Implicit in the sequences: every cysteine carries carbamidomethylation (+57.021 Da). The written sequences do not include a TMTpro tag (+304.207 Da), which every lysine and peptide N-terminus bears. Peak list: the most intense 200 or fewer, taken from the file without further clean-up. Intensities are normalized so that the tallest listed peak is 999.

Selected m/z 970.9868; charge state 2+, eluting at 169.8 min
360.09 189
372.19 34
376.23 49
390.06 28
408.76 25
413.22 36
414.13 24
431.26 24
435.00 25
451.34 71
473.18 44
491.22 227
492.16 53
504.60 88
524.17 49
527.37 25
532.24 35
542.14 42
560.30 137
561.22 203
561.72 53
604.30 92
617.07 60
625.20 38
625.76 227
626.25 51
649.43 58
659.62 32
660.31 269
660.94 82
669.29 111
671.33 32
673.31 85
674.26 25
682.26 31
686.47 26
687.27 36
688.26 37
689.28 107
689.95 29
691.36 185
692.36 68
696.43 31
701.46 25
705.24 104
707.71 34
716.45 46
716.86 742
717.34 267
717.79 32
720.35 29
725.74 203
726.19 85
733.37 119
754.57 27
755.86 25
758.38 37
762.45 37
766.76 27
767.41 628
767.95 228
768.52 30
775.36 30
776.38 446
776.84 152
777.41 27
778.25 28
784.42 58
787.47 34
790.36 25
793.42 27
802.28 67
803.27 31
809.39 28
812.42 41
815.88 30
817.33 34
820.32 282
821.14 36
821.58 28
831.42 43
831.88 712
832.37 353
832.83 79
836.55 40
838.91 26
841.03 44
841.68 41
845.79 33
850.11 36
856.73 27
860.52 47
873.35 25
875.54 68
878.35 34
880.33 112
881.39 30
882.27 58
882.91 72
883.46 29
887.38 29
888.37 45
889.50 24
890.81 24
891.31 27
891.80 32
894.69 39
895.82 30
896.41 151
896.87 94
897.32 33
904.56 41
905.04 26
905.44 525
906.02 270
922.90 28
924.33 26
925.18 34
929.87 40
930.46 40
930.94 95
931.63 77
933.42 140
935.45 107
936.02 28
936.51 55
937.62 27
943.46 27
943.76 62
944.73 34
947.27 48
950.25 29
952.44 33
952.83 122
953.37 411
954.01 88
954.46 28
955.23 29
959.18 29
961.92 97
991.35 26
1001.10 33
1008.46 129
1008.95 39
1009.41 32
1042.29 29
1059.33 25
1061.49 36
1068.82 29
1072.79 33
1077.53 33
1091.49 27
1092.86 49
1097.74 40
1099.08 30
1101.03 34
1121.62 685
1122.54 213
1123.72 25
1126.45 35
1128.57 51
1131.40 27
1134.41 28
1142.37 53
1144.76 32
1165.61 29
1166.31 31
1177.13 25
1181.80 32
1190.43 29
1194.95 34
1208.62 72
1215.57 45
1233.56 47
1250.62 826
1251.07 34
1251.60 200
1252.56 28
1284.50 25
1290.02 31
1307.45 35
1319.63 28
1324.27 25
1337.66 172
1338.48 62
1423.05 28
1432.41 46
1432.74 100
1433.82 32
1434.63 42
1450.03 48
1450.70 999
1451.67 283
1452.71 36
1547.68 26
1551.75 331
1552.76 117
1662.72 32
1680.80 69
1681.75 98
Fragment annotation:
y3-H2O 372.19
b1 376.23
y4 or b2 491.22
y5 or b3 604.30
y6-H2O 673.31
y6-H2O iso1 674.26
y6 691.36
y6 iso1 692.36
b4 733.37
y7 820.32
y7 iso1 821.14
b5 880.33
b5 iso1 881.39
y8 933.42
prec-H2O^2 961.92
b6 1008.46
y9 1061.49
b7 1121.62
b7 iso1 1122.54
y10 1208.62
b8-NH3 1233.56
b8 1250.62
b9 or y11 1337.66
b10-H2O 1432.74
b10-H2O iso1 1433.82
y12 1450.70
y12 iso1 1451.67
y13-H2O 1547.68
b11 1551.75
b11 iso1 1552.76
b12 1680.80
Suggested sequence: ADLEM[+15.9949]QIESLTEEL 99%
Formula: C76[13C]7H138N16[15N]2O32S | Precursor error: -1.6 ppm | Cleavages seen: 9 of 13 | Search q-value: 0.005 | Taxon: Homo sapiens | Observed mass: 1939.959 Da | Termini: one end was not made by the enzyme

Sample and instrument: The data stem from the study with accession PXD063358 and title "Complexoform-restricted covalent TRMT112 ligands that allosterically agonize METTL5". The analysed material came from Homo sapiens. Sample details: strain: Ramos; material: cells; extract: streptavidin enrichment of probe-labelled proteins (protein-directed ABPP); method: TMT multiplex, MS3, Orbitrap; multiplexed conditions: DMSO or competitors FWG-1A, FWG-1B, FWG-2A, FWG-2B (50 µM, 3 h) followed by alkyne probes FWG-3A, FWG-3B, FWG-4A, FWG-4B (10 µM, 1 h); fraction: 04. The protein sample was treated with trypsin for digestion. How were the ions fragmented? By CID. Fragments were measured at unit resolution, so match them within 0.5 m/z.